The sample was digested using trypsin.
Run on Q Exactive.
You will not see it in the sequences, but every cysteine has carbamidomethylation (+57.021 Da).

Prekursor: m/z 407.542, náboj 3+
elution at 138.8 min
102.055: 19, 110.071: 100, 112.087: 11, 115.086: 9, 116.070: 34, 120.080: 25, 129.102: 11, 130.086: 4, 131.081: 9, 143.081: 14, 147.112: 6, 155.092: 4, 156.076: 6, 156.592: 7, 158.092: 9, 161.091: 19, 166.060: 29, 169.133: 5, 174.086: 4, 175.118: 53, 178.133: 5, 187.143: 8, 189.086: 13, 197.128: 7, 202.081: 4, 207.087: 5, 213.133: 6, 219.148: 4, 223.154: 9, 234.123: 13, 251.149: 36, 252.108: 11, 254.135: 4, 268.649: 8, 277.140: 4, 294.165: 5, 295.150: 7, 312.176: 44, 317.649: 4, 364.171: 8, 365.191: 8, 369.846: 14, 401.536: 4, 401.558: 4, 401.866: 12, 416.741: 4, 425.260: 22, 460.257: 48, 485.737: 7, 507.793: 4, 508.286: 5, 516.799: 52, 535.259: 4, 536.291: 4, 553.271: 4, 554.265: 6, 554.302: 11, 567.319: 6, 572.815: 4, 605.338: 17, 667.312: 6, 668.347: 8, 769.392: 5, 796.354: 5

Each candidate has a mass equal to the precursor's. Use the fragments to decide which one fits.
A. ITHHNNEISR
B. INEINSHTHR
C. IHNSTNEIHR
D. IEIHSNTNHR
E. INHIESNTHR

IHNSTNEIHR, option C. Matched b and y ions by option: 2 for A, 4 for B, 16 for C, 4 for D and 5 for E.

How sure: 99%
Annotation:
102.055	imm. E
110.071	imm. H
112.087	imm. R-NH3
156.592	y2++
158.092	y1-NH3
161.091	int. ST-CO
174.086	int. NS-CO
175.118	y1
189.086	int. ST
202.081	int. NS
213.133	y3++
223.154	a2
251.149	b2
252.108	int. HN
268.649	y4-H2O++
277.140	b5++
294.165	y2-H2O
295.150	y2-NH3
312.176	y2
365.191	b3
369.846	y9+++
401.536	p-H2O+++
401.866	p-NH3+++
425.260	y3
485.737	y8++
535.259	b5-H2O
536.291	y4-H2O
553.271	b5
554.265	y9++
554.302	y4
667.312	b6
668.347	y5
769.392	y6
796.354	b7